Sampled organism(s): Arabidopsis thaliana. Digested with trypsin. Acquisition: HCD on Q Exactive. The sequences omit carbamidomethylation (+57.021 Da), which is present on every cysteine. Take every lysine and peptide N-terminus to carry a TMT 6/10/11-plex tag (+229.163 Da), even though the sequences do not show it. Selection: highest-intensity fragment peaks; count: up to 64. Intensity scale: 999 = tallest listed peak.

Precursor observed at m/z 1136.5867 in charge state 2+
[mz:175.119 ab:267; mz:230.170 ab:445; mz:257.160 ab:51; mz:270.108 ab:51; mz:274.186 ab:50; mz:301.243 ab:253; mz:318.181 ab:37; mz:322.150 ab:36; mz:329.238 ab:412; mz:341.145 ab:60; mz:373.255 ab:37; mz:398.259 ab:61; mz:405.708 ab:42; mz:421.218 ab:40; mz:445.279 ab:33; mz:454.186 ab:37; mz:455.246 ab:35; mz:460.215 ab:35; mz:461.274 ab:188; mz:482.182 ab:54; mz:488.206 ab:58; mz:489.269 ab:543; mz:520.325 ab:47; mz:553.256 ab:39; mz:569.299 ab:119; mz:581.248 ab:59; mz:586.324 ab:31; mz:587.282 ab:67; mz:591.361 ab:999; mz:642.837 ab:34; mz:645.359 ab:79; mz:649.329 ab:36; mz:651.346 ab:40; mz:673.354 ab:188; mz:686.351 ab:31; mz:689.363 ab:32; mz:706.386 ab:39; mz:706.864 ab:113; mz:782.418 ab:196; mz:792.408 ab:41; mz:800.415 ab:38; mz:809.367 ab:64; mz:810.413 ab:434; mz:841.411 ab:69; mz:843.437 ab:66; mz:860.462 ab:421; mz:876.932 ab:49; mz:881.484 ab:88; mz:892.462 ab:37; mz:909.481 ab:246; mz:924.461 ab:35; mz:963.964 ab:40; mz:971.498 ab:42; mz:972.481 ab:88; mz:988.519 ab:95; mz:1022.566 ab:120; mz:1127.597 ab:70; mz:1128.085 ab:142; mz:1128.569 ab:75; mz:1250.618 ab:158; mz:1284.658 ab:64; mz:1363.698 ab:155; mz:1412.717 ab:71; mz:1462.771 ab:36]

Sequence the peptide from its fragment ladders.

The precursor appears at m/z 1136.5867 with charge 2+; its neutral mass is 2271.159 Da.

y series, reading in from the C-terminus, initial value water plus a proton (19.018):
y1 175.119: +156.101 = R
y2 274.186: +99.067 = V
y3 373.255: +99.069 = V
y4 520.325: +147.070 = F
y5 591.361: +71.036 = A
y6 706.386: +115.025 = D
y8 860.462: +154.076 = a gap that could be G + P
y9 988.519: +128.057 = Q
y11 1250.618: +262.099 = a gap that could be D + F, or M + M
y12 1363.698: +113.080 = L/I
y13 1462.771: +99.073 = V
From the end of the y ladder to the whole peptide (MH+): 809.40 = a gap (residues unknown)

Beginning at a proton (1.007), read the b ions from the N-terminus:
b1 329.238: +328.231 = V with the terminal +229.16
b2 489.269: +160.031 = C(+57.02)
b3 586.324: +97.055 = P
b4 673.354: +87.030 = S
b5 810.413: +137.059 = H
b6 909.481: +99.068 = V
b7 1022.566: +113.085 = L/I
b9 1284.658: +262.092 = a gap that could be D + F, or M + M
b10 1412.717: +128.059 = Q

Result: VCPSHVL[gap 262.092]Q[gap 154.076]DAFVVR, incomplete where a mass is shown. Leu and Ile weigh the same, so both are written L.

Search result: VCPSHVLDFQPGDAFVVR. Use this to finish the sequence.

262.092: DF, 262.095 by calculation
154.076: PG, 154.074 by calculation
Calculated mass 2271.167 Da; observed 2271.159 Da.

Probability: 0.99
Ion assignments: 175.119 = y1, 274.186 = y2, 373.255 = y3, 520.325 = y4, 591.361 = y5, 706.386 = y6, 860.462 = y8, 988.519 = y9, 1250.618 = y11, 1363.698 = y12, 1462.771 = y13, 800.415 = y14++, 892.462 = y16++, 972.481 = y17++, 329.238 = b1, 489.269 = b2, 586.324 = b3, 673.354 = b4, 810.413 = b5, 909.481 = b6, 1022.566 = b7, 1284.658 = b9, 642.837 = b9++, 1412.717 = b10, 706.864 = b10++, 841.411 = b13++, 876.932 = b14++, 257.160 = y2-NH3, 689.363 = y6-NH3, 843.437 = y8-NH3, 971.498 = y9-NH3, 963.964 = y17-NH3++, 792.408 = b5-H2O, 301.243 = a1, 461.274 = a2, 645.359 = a4, 782.418 = a5, 881.484 = a6, 1127.597 = prec-H2O++, 1128.085 = prec-NH3++, 270.108 = internal-PGD, 318.181 = internal-AFV, 322.150 = internal-PSH, 341.145 = internal-PGDA, 421.218 = internal-PSHV, 482.182 = internal-CPSH, 587.282 = internal-PGDAFV, 649.329 = internal-PSHVLD, 230.170 = whole tag